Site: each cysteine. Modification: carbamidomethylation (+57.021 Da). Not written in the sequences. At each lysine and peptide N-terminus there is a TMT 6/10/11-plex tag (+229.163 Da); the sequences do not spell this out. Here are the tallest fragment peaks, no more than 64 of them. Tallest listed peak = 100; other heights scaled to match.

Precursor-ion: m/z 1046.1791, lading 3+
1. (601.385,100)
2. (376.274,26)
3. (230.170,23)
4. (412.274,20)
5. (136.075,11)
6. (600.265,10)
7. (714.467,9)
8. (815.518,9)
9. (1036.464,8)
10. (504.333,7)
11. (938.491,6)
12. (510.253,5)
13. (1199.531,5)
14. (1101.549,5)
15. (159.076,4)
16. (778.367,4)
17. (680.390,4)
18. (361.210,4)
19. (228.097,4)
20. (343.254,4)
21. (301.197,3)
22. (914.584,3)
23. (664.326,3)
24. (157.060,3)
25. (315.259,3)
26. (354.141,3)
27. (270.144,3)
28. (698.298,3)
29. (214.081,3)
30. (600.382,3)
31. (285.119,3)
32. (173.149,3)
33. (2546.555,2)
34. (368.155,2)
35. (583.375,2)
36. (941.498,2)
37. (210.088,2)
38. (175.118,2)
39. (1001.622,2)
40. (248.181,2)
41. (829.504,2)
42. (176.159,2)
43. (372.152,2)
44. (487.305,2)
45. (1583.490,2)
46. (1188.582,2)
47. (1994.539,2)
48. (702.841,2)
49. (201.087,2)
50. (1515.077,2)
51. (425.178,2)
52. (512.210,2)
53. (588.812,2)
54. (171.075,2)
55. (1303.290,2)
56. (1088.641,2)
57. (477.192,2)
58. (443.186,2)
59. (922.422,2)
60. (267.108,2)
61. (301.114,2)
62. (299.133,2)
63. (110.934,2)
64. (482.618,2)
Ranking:
1. LS(ph)PGNSGNYSSGASSASASGSSVTIPQK, probability 0.99
Calculated mass: 3135.5127 Da | Error: +0.9 ppm | Explained intensity: 76% | Backbone bonds with an ion: 15 of 27 | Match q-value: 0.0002 | Protein match: AF4/FMR2 family member 4 (AFF4, Q9UHB7) | Neutral mass: 3135.515 Da | Residues whose order the peaks leave open: P3-G4, S6-G7, S10-G20
Marked peaks:
376.274: y1
504.333: y2
601.385: y3
301.197: y3^2
714.467: y4
815.518: y5
914.584: y6
1001.622: y7
1088.641: y8
343.254: b1
510.253: b2
664.326: b4
778.367: b5
922.422: b7
1036.464: b8
1199.531: b9
487.305: y2-17
583.375: y3-18
412.274: b2-98
680.390: b5-98
938.491: b8-98
1101.549: b9-98
1188.582: b10-98
315.259: a1
159.076: int(AS)
136.075: imm. Y
230.170: tag ion

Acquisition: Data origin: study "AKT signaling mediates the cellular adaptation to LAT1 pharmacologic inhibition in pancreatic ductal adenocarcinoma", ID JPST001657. Sample organism: Homo sapiens. Proteolytic enzyme: trypsin. Which instrument? Q Exactive.